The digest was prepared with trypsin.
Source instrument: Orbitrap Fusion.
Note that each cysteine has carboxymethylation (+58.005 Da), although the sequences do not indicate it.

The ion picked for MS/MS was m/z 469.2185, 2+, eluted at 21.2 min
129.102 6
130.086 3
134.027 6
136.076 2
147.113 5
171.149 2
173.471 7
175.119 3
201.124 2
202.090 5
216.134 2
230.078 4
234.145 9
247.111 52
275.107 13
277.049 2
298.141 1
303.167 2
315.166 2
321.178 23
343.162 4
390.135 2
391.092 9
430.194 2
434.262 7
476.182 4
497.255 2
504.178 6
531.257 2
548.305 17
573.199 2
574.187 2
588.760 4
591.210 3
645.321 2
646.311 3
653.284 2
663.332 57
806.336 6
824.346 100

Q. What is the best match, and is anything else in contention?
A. ICDNLSSK
How sure: 95%
Not ruled out: LCDNLSSK (confidence 5%)
The I/L forms fit the peaks equally well.

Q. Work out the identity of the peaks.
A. {"129.102": "y1-H2O", "130.086": "y1-NH3", "147.113": "y1", "201.124": "internal-LS", "216.134": "y2-H2O", "230.078": "internal-DN", "234.145": "y2", "247.111": "a2", "275.107": "b2", "277.049": "internal-CD", "303.167": "y3-H2O", "315.166": "internal-NLS", "321.178": "y3", "343.162": "internal-DNL", "390.135": "b3", "391.092": "internal-CDN", "430.194": "internal-DNLS", "434.262": "y4", "476.182": "a4", "504.178": "b4", "548.305": "y5", "645.321": "y6-H2O", "646.311": "y6-NH3", "663.332": "y6", "806.336": "y7-H2O", "824.346": "y7"}

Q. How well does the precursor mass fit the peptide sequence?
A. Taking 469.2184 as the calculated m/z, the error equals +0.2 ppm.

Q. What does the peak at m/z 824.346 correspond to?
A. The identity of the m/z 824.346 peak is y7: the last 7 residues (CDNLSSK), charge 1+.

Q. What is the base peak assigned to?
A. What appears at m/z 824.346 is y7, namely the last 7 residues (CDNLSSK), charge 1+.

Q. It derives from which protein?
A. Vitamin D-binding protein (GC, A0A8D0T3D6), residues 297 to 304; number of other genes with the same peptide: 2.